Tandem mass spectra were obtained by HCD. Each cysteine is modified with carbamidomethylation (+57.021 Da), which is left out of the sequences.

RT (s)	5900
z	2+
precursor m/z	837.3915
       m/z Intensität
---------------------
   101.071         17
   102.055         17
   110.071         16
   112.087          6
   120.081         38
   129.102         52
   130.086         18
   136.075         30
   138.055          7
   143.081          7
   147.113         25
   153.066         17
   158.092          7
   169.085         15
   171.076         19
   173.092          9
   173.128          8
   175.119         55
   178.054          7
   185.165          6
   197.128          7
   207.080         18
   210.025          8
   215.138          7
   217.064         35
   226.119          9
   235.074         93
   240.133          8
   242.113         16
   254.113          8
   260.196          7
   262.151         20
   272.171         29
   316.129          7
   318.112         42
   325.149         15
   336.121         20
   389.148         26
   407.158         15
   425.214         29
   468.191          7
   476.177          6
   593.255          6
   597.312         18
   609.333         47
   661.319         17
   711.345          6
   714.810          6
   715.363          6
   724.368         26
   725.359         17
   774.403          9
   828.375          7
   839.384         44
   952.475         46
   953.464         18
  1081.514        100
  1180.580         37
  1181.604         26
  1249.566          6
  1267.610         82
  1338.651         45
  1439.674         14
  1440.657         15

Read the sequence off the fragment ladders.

Taking the precursor at m/z 837.3915 with its charge of 2+, we get a neutral mass of 1672.768 Da.

y ladder, starting at 19.018 for water plus a proton, read from the C-terminus:
y1 175.119: +156.101 = R
y2 262.151: +87.032 = S
y3 425.214: +163.063 = Y
y5 609.333: +184.119 = a gap consistent with A + L/I
y7 839.384: +230.051 = perhaps D + D
y8 952.475: +113.091 = L/I
y9 1081.514: +129.039 = E
y10 1180.580: +99.066 = V
y11 1267.610: +87.030 = S
y12 1338.651: +71.041 = A
End of the y ladder to MH+: 335.12 = residues not identified by this step

The b series is read from the N-terminus and starts from a proton (1.007):
b2 235.074: +234.067 = a gap consistent with M(+15.99) + S
b3 336.121: +101.047 = T
b4 407.158: +71.037 = A
b? 593.255: +186.097 = a gap consistent with W, or S + V
b? 1249.566: +656.311 = residues not identified by this step
MH+ - H2O - last b ion: 406.20 = residues not identified by this step

Combined: <gap 234.067>TASVEL<gap 230.051><gap 184.119>YSR. These steps give only the mass of each gap. L is written for L/I.

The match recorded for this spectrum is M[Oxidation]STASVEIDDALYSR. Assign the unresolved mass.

- M[Oxidation]S: calculated 234.067, observed 234.067
- DD: calculated 230.054, observed 230.051
- AL: calculated 184.121, observed 184.119
Calculated mass 1672.761 Da; observed 1672.768 Da.

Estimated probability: 99%
Fragment ions: 102.055: E immonium, 112.087: R-17 immonium, 136.075: Y immonium, 158.092: y1-17, 171.076: b2-64, 173.092: int. TA, 175.119: y1, 207.080: a2, 217.064: b2-18, 235.074: b2, 262.151: y2, 318.112: b3-18, 336.121: b3, 389.148: b4-18, 407.158: b4, 425.214: y3, 476.177: b5-18, 593.255: b6, 609.333: y5, 661.319: y12-17^2, 711.345: y13-18^2, 828.375: prec-18^2, 839.384: y7, 952.475: y8, 1081.514: y9, 1180.580: y10, 1249.566: b12, 1267.610: y11, 1338.651: y12